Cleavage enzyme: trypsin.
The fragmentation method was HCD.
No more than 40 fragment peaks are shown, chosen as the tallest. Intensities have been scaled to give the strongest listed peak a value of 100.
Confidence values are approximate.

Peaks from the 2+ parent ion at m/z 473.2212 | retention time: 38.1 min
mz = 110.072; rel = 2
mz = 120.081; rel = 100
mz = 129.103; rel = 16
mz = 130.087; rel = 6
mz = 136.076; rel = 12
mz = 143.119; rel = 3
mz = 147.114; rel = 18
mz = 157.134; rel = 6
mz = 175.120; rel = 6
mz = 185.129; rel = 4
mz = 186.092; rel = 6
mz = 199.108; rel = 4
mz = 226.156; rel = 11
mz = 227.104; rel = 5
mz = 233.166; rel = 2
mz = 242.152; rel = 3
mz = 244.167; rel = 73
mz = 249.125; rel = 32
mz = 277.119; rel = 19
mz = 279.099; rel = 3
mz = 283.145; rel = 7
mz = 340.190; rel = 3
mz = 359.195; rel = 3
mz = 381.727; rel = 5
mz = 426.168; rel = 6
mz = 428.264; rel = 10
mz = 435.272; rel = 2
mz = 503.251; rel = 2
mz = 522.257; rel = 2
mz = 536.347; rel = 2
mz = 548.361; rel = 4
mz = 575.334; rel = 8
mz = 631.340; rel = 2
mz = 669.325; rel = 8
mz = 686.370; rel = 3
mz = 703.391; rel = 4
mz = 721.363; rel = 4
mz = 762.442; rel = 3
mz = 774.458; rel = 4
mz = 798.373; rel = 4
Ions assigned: 147.114 = y1 +K, 244.167 = y2 +P, 359.195 = y3 +D, 522.257 = y4 +Y, 669.325 = y5 +F, 798.373 = y6 +E, 277.119 = b2 +FE, 129.103 = y1-H2O, 130.087 = y1-NH3, 226.156 = y2-H2O, 249.125 = a2, 279.099 = YD internal, 426.168 = FYD internal, 120.081 = F immonium, 136.076 = Y immonium
Top hit: FEFYDPK (secure, 99%)
Modifications: none
Molecular formula: C47H60N8O13
Monoisotopic mass: 944.4280 Da
Matched intensity: 75%
Cleavages seen: 6 of 6
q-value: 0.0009
Neutral mass: 944.428 Da
Order not shown by the fragments: none